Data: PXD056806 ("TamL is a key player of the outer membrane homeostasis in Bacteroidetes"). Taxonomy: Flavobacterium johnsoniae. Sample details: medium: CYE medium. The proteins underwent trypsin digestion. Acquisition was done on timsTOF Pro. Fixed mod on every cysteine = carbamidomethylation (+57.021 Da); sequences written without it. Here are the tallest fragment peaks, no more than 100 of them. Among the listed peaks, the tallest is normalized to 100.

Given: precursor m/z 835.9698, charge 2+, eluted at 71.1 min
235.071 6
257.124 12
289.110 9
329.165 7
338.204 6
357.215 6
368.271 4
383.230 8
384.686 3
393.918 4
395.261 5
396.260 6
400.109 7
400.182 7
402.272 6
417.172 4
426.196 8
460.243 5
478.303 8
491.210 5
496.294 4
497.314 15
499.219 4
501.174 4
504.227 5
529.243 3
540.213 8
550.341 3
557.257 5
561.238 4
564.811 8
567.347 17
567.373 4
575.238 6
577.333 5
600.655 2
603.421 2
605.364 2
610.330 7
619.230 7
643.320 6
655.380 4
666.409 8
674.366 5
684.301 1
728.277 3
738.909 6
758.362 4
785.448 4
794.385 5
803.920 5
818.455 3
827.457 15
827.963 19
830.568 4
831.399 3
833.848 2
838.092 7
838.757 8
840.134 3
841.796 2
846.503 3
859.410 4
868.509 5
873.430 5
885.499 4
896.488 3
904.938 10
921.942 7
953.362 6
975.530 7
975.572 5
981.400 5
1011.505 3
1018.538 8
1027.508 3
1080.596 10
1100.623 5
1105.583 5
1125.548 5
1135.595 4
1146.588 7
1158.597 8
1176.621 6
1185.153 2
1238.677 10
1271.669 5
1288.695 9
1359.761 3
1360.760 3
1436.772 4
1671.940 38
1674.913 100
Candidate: TPLAIAVDNSSSIAALK
Estimated confidence: 90%
Chemical formula: C73H127N19O25
Monoisotopic mass: 1669.9251 Da
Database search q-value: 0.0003
Protein match: VWA domain-containing protein (SAMN05444388_11098, A0A1M5SR50)
Residues whose order the peaks leave open: P2-L3, I5-A6, D8-I13, A14-K17
Assignments:
| m/z | ion |
|---|---|
| 402.272 | y4 |
| 1288.695 | y13 |
| 1359.761 | y14 |
| 785.448 | y16++ |
| 383.230 | b4 |
| 567.347 | b6 |
| 666.409 | b7 |
| 1158.597 | y12-NH3 |
| 1271.669 | y13-NH3 |
| 478.303 | b5-H2O |
| 827.457 | precursor-NH3++ |
| 827.963 | precursor-NH3++ 13C |
| 1360.760 | y14 13C |